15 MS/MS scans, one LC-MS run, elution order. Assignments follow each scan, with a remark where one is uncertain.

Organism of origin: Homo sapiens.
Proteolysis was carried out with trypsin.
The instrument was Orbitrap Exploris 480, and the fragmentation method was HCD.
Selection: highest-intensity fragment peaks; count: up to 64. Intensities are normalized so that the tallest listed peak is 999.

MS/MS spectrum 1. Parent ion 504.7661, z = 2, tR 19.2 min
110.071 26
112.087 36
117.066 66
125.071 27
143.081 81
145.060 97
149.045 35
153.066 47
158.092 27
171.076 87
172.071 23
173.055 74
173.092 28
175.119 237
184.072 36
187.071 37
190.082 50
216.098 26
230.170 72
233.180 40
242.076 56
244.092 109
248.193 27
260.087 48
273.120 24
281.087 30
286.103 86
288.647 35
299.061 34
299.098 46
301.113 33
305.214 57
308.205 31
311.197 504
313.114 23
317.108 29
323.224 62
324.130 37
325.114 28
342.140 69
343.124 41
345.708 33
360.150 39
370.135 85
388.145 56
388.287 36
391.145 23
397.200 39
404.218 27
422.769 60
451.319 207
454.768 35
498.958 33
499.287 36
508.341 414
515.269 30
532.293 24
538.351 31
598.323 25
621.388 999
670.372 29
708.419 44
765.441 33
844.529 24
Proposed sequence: unidentified

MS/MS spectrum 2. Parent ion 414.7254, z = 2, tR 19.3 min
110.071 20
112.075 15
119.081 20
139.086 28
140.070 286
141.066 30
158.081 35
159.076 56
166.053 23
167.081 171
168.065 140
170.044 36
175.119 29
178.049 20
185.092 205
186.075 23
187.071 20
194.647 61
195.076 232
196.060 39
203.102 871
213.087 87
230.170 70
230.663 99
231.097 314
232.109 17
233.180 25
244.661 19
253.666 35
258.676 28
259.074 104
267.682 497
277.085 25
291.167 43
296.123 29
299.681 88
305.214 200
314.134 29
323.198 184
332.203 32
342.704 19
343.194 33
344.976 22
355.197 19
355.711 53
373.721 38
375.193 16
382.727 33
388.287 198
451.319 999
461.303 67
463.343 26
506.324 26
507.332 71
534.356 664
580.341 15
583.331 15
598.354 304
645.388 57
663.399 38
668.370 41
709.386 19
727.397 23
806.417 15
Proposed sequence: unknown

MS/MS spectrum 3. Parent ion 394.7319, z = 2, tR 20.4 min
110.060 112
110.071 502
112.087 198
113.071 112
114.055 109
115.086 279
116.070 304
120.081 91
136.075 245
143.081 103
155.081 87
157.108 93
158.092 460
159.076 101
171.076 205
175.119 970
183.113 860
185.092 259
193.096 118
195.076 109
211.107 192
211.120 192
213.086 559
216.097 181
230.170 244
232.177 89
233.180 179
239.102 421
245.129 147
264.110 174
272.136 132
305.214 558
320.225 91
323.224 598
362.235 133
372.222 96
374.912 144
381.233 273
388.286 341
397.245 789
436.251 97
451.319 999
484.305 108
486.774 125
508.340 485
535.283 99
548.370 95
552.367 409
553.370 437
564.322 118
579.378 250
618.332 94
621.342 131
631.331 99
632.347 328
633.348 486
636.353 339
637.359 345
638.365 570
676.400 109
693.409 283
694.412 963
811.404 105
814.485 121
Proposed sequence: no reliable match

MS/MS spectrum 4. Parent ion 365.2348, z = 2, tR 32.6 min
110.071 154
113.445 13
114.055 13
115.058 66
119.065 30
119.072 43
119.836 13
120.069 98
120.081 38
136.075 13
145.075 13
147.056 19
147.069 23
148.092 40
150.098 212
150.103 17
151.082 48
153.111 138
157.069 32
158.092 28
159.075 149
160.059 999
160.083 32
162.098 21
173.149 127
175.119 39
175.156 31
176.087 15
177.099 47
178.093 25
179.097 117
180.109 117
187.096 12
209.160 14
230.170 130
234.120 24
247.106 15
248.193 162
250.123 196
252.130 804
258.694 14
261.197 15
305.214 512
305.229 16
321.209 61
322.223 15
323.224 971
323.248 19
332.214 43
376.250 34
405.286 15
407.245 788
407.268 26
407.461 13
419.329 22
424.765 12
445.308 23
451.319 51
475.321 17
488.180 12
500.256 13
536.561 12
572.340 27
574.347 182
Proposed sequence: unassigned

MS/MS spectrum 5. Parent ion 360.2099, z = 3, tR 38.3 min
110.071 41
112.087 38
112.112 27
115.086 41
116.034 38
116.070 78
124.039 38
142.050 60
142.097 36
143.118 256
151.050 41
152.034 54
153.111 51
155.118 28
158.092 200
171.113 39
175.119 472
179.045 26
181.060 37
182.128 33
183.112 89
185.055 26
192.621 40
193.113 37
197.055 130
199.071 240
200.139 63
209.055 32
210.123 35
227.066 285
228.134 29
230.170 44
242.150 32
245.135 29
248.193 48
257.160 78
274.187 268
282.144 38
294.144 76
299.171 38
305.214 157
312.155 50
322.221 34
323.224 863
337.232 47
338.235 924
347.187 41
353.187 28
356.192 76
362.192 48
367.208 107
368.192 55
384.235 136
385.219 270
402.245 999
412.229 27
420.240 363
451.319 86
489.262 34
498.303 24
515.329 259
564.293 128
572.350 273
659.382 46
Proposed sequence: none found

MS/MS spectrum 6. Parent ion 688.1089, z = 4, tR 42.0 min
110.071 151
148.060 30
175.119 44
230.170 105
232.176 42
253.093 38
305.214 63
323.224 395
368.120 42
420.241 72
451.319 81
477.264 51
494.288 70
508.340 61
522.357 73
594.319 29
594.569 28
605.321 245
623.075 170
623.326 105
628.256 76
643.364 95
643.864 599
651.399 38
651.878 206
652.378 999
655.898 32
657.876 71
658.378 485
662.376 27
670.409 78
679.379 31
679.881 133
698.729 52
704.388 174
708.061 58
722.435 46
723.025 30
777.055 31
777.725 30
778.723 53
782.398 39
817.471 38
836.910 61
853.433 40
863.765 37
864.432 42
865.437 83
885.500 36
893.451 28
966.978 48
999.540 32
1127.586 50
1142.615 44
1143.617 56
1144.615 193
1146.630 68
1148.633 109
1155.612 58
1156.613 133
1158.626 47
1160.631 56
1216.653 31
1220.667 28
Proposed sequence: not identified

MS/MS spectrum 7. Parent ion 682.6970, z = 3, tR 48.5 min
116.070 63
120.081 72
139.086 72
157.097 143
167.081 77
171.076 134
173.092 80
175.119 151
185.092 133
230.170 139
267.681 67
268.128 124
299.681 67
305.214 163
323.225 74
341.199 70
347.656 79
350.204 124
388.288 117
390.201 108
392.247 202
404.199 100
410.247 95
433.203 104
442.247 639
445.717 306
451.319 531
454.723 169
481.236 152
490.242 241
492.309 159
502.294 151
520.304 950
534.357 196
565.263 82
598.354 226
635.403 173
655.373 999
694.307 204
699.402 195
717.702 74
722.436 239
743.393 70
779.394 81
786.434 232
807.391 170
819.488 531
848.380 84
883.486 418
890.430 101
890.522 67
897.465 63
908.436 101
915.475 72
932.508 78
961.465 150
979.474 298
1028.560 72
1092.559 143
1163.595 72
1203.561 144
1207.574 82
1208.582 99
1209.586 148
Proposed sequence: not identified

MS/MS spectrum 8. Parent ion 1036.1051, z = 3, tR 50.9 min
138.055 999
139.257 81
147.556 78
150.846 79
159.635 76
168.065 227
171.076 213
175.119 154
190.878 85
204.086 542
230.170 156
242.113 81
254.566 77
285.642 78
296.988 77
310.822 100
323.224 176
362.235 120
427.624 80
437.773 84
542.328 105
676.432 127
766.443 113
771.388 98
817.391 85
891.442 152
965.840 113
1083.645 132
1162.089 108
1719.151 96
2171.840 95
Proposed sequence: no reliable match

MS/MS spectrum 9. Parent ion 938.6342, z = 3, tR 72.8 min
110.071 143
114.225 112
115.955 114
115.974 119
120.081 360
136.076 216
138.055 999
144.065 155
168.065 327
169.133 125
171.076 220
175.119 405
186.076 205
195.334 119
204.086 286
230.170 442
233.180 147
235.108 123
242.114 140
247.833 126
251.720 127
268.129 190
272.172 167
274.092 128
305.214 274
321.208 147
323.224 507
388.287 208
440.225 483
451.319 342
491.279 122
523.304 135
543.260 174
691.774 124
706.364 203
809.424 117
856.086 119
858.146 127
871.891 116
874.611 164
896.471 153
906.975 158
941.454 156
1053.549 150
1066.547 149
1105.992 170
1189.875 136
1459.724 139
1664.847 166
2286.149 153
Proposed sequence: not identified

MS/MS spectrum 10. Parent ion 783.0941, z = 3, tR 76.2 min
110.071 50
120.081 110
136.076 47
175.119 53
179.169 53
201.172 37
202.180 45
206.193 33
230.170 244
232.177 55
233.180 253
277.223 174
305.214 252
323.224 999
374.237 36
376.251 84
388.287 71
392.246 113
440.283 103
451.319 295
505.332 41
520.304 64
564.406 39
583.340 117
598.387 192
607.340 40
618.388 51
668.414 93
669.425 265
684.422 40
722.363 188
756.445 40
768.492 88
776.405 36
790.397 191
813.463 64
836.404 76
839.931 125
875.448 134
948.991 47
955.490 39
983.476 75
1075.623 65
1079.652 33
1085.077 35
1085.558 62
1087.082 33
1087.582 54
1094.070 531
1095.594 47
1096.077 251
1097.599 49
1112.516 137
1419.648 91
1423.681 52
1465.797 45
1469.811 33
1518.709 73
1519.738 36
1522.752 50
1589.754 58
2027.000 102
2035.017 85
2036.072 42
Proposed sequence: no confident match

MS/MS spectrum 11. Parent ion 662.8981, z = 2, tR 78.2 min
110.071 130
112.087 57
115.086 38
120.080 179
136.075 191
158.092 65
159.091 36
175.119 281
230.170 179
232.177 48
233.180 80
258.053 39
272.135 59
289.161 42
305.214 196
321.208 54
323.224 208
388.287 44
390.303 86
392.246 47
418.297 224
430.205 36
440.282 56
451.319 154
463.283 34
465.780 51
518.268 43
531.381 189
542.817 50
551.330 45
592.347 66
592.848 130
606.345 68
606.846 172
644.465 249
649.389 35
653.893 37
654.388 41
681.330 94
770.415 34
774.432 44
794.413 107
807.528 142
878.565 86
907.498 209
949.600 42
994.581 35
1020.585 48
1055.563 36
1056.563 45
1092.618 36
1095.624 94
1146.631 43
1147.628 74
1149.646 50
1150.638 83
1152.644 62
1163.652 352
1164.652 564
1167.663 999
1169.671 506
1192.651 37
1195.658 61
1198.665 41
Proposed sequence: not identified

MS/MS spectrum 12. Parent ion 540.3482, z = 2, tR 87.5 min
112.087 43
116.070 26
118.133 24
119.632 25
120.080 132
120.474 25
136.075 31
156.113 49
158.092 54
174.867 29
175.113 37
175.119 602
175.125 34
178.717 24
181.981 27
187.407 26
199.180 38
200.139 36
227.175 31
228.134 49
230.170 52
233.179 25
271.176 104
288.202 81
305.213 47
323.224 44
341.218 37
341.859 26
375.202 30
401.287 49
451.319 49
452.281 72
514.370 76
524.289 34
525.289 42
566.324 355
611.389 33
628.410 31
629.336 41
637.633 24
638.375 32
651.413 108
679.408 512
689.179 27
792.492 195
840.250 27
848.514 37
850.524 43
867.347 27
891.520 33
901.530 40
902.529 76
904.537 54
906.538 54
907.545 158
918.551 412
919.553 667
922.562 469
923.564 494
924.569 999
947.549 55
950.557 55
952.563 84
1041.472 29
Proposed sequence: unassigned

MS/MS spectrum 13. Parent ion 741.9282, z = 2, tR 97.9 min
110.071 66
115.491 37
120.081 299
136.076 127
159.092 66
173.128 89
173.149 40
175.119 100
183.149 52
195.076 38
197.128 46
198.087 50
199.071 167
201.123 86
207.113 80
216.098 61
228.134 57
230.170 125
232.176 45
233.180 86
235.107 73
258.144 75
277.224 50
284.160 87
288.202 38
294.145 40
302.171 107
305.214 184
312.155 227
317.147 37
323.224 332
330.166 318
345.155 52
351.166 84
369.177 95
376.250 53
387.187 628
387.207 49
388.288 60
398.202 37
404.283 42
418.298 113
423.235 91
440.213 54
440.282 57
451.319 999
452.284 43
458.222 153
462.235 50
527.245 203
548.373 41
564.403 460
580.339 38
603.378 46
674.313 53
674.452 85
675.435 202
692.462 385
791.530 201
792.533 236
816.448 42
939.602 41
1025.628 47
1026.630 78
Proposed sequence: [+42.0106]-SSLGASFVQIK[+304.2071] (prob. 95%)
Precursor mass error: +0.3 ppm
Intensity explained: 68%
Explained peaks: y1 = 451.319 | y2 = 564.403 | y3 = 692.462 | y4 = 791.530 | y6 = 1025.628 | b3 = 330.166 | b4 = 387.187 | b5 = 458.222 | y3-H2O = 674.452 | y3-NH3 = 675.435 | b2-H2O = 199.071 | b3-H2O = 312.155 | b4-H2O = 369.177 | b5-H2O = 440.213 | b6-H2O = 527.245 | b7-H2O = 674.313 | a3 = 302.171 | internal SL-CO = 173.128 | internal GAS-H2O = 198.087 | internal SL = 201.123 | internal SF-CO = 207.113 | internal GAS = 216.098 | internal VQ = 228.134 | internal SF = 235.107 | internal SLG = 258.144 | internal SFVQ = 462.235 | F immonium = 120.081 | whole tag = 305.214

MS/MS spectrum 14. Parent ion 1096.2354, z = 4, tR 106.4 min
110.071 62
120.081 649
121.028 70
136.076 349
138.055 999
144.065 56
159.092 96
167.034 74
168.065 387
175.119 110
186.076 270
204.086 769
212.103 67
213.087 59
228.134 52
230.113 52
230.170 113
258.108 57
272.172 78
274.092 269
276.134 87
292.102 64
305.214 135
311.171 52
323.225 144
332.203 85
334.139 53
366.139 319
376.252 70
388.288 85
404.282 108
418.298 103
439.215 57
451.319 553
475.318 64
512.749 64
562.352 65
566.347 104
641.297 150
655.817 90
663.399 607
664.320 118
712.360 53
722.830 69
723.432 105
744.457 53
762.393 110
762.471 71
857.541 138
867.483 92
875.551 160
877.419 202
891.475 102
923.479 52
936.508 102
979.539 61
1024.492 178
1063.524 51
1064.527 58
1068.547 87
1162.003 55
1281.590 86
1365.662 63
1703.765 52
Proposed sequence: [+304.2071]-DNEVDFQEYC[+57.0215]VFLSC[+57.0215]IAM[+15.9949]M[+15.9949]C[+57.0215]NEFFEGFPDK[+304.2071] (prob. 90%)
Precursor mass error: -4.4 ppm
Intensity explained: 33%
Explained peaks: y1 = 451.319 | y2 = 566.347 | y3 = 663.399 | y3²⁺ = 332.203 | y5 = 867.483 | b4 = 762.393 | b5 = 877.419 | b6 = 1024.492 | b8 = 1281.590 | b11 = 1703.765 | internal FEG = 334.139 | F immonium = 120.081 | Y immonium = 136.076 | whole tag = 305.214

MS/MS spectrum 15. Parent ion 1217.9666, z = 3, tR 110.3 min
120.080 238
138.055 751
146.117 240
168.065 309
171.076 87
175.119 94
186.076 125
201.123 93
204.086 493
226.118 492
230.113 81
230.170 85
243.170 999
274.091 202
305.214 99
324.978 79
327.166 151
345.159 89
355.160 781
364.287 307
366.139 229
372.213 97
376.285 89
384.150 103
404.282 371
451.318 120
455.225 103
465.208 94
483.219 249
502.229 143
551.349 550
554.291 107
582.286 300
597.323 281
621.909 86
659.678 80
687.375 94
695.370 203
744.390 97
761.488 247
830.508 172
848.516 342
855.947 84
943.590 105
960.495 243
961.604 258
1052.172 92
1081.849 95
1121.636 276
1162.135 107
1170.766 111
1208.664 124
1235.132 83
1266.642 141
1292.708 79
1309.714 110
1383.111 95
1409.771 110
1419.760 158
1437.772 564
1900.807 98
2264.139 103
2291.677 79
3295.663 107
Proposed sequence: no confident match